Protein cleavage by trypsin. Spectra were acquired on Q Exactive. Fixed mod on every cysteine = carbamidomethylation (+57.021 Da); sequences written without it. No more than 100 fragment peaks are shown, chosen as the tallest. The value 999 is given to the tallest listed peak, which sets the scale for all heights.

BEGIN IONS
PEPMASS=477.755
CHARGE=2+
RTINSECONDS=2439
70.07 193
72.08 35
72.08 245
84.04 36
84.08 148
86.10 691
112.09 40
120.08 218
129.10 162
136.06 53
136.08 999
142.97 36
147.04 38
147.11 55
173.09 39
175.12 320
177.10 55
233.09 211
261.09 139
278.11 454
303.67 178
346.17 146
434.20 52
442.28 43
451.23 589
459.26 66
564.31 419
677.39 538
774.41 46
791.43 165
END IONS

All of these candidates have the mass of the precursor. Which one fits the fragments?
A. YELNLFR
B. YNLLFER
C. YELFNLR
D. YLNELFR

B, that is, YNLLFER. Per candidate, the matched b and y ions number 2 for A, 6 for B, 2 for C and 3 for D.

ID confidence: near certain
Marked peaks: 84.04 is Imm-E-H2O; 86.10 is Imm-L/I; 112.09 is Imm-R-NH3; 120.08 is Imm-F; 136.08 is Imm-Y; 175.12 is y1; 261.09 is b2-NH3; 278.11 is b2; 434.20 is y3-NH3; 451.23 is y3; 564.31 is y4; 677.39 is y5; 774.41 is y6-NH3; 791.43 is y6